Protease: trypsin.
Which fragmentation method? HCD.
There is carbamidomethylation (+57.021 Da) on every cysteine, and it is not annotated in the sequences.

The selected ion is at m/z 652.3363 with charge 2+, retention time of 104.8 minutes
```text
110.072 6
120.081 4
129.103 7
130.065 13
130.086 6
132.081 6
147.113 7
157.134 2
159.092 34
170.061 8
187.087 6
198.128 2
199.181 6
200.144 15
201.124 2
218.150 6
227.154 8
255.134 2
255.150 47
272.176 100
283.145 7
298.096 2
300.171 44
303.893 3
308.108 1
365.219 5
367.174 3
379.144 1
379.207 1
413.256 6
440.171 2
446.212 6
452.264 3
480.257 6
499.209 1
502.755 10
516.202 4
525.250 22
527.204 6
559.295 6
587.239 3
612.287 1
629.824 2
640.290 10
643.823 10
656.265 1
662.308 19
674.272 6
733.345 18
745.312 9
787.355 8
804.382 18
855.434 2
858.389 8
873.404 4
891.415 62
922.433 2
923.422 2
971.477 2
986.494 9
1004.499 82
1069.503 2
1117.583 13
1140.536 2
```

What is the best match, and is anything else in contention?
WLLSAAHCFAK, probability 99%

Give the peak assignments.
147.113 y(1)+
218.150 y(2)+
365.219 y(3)+
525.250 y(4)+
662.308 y(5)+
733.345 y(6)+
367.174 y(6)++
804.382 y(7)+
891.415 y(8)+
446.212 y(8)++
1004.499 y(9)+
502.755 y(9)++
1117.583 y(10)+
559.295 y(10)++
300.171 b(2)+
413.256 b(3)+
129.103 y(1)-H2O+
130.086 y(1)-NH3+
201.124 y(2)-NH3+
787.355 y(7)-NH3+
873.404 y(8)-H2O+
986.494 y(9)-H2O+
272.176 a(2)+
643.823 precursor-NH3++
298.096 internal-HC
308.108 internal-CF
379.144 internal-CFA
440.171 internal-AAHC
516.202 internal-AHCF
110.072 H immonium
120.081 F immonium
159.092 W immonium